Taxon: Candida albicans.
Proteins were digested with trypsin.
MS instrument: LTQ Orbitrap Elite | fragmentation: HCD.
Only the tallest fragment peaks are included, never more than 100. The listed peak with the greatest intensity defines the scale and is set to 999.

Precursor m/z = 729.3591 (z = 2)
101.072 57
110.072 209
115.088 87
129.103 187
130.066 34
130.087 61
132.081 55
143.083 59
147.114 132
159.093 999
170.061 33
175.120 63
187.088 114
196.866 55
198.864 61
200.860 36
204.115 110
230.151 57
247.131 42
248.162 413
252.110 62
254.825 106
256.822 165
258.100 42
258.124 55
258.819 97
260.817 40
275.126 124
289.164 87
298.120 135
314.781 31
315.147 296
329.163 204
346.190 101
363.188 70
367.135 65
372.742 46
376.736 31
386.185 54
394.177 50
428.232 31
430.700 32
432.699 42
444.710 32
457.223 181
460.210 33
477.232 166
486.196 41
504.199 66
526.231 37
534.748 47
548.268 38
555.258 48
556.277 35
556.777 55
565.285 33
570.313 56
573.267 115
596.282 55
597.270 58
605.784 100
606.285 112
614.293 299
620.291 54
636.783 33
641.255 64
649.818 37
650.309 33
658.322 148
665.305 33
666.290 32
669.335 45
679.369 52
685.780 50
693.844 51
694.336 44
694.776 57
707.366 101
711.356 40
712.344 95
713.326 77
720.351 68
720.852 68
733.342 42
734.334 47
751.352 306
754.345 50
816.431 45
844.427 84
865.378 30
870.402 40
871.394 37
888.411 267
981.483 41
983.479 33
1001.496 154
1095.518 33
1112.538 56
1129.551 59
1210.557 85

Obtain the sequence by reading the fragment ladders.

The precursor, m/z 729.3591 with charge state 2+, has neutral mass 1456.704 Da.

y series from the C-terminal end, starting value H2O + H+ (19.018):
y1 147.114: +128.096 = K
y2 248.162: +101.048 = T
y3 363.188: +115.026 = D
y4 477.232: +114.044 = N
y5 614.293: +137.061 = H
y6 751.352: +137.059 = H
y7 888.411: +137.059 = H
y8 1001.496: +113.085 = L/I
y9 1129.551: +128.055 = Q
Subtract the last y ion from the whole peptide (MH+): 328.16 = a gap that this step does not resolve

From a start of one proton (1.007), the b ions read from the N-terminal end:
b2 143.083: +142.076 = tentatively A + A
b3 329.163: +186.080 = W
b4 457.223: +128.060 = Q
b6 707.366: +250.143 = possibly H + L/I (order not shown)
b7 844.427: +137.061 = H
b8 981.483: +137.056 = H
b10 1210.557: +229.074 = possibly D + N (order not shown)
Interval from the last b ion to the full peptide (MH+ less H2O): 229.14 = possibly K + T (order not shown)

So far the sequence reads {142.076}WQLHHHNDTK, with masses in place of the unread parts. I and L are not distinguished.

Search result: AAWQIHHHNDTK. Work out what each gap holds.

Gap 142.076 -> AA (142.074)
The whole peptide comes to 1456.696 Da, against 1456.704 measured.

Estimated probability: 0.99
Identified fragments: 147.11: y1; 248.16: y2; 363.19: y3; 477.23: y4; 614.29: y5; 751.35: y6; 888.41: y7; 444.71: y7²⁺; 1001.50: y8; 1129.55: y9; 565.29: y9²⁺; 658.32: y10²⁺; 693.84: y11²⁺; 143.08: b2; 329.16: b3; 457.22: b4; 707.37: b6; 844.43: b7; 981.48: b8; 548.27: b9²⁺; 1210.56: b10; 605.78: b10²⁺; 129.10: y1-H2O; 130.09: y1-NH3; 230.15: y2-H2O; 460.21: y4-NH3; 596.28: y5-H2O; 597.27: y5-NH3; 733.34: y6-H2O; 870.40: y7-H2O; 983.48: y8-H2O; 1112.54: y9-NH3; 556.28: y9-H2O²⁺; 115.09: a2; 679.37: a6; 816.43: a7; 720.35: parent-H2O²⁺; 720.85: parent-NH3²⁺; 247.13: internal HH-CO; 252.11: internal HN; 258.12: internal AW; 275.13: internal HH; 315.15: internal WQ; 367.14: internal HND; 386.19: internal AWQ; 428.23: internal WQI; 504.20: internal HHND; 526.23: internal HHHN; 101.07: imm Q; 110.07: imm H; 159.09: imm W; 606.29: b10²⁺ isotope